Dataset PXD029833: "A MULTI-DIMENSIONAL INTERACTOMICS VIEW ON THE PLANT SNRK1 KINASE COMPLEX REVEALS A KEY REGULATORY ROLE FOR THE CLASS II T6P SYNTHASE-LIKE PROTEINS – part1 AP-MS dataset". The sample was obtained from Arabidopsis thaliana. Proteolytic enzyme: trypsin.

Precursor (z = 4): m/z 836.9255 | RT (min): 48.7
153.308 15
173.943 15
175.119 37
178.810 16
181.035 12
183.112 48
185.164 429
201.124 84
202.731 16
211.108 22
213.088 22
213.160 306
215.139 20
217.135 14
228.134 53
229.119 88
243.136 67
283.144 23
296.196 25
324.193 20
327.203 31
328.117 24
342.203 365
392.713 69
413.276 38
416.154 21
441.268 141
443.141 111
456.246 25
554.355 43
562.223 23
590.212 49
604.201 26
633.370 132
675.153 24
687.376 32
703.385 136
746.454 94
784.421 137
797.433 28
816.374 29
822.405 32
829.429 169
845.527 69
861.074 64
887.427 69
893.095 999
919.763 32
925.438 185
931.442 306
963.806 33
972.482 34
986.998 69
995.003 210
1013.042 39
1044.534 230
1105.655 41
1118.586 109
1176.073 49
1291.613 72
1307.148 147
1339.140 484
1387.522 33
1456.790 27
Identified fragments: 175.12 (y(1) +R), 633.37 (y(5)), 746.45 (y(6) +L), 845.53 (y(7) +V), 1105.66 (y(9) +LM(ox)), 703.39 (y(11)²⁺ +YH), 829.43 (y(13)²⁺ +HD), 995.00 (y(15)²⁺ +W(diox)I), 1044.53 (y(16)²⁺ +V), 822.41 (y(19)³⁺ +DDF), 1339.14 (y(21)²⁺ +PD), 893.10 (y(21)³⁺), 213.16 (b(2) +VI), 342.20 (b(3) +E), 441.27 (b(4) +V), 554.36 (b(5) +I), 1456.79 (y(12)-CH4SO), 797.43 (y(13)-CH4SO²⁺), 1307.15 (y(21)-CH4SO²⁺), 324.19 (b(3)-H2O), 1291.61 (b(21)-NH3²⁺), 185.16 (a(2)), 413.28 (a(4)), 201.12 (int. EV-CO), 211.11 (int. EV-H2O), 213.09 (int. PD), 215.14 (int. IE-CO), 228.13 (int. IN), 229.12 (int. EV), 243.14 (int. IE), 327.20 (int. VIN), 416.15 (int. HDY), 443.14 (int. PDDD), 456.25 (int. EVIN), 590.21 (int. PDDDF)
Top hit: VIEVINPDDDFVW(diox)IHDYHLM(ox)VLPTFLR
ID confidence: 0.85
PTMs: dioxidation on W13 and oxidation on M20
Elemental formula: C156H230N36O44S
Mass error: +4.2 ppm
Matched intensity: 76%
Bond coverage: 15 of 26
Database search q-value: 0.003
From protein: Probable alpha,alpha-trehalose-phosphate synthase [UDP-forming] 7 (TPS7, Q9LMI0)
Location: 189-215
Protein's organism: Arabidopsis thaliana
Measured neutral mass: 3343.673 Da
Stretches of unproven order: V1-I2, P7-D8, D9-F11, W13-I14, H15-D16, Y17-H18, L19-M20, P23-L26